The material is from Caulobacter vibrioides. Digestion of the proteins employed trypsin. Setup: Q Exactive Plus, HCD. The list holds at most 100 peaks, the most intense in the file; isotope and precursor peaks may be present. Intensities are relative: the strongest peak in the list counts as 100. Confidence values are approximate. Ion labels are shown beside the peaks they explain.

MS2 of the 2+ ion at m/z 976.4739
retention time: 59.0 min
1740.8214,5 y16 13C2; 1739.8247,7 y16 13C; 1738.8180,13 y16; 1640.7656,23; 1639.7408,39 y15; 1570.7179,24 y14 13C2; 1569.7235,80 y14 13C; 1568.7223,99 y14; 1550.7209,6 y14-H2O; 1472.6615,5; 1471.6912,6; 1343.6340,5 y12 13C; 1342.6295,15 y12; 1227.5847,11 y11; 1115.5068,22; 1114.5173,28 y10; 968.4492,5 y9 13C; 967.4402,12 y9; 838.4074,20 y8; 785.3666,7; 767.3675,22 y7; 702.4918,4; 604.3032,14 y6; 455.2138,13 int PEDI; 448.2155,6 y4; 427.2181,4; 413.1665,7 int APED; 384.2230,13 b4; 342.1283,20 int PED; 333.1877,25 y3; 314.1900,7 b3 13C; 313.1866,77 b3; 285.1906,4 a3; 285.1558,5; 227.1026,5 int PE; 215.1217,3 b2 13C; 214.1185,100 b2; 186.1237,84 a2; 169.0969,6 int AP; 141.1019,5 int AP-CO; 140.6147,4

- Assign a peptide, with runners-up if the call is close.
  NVVAPEDIFEAYGVDSAR
Match confidence: firm, 99%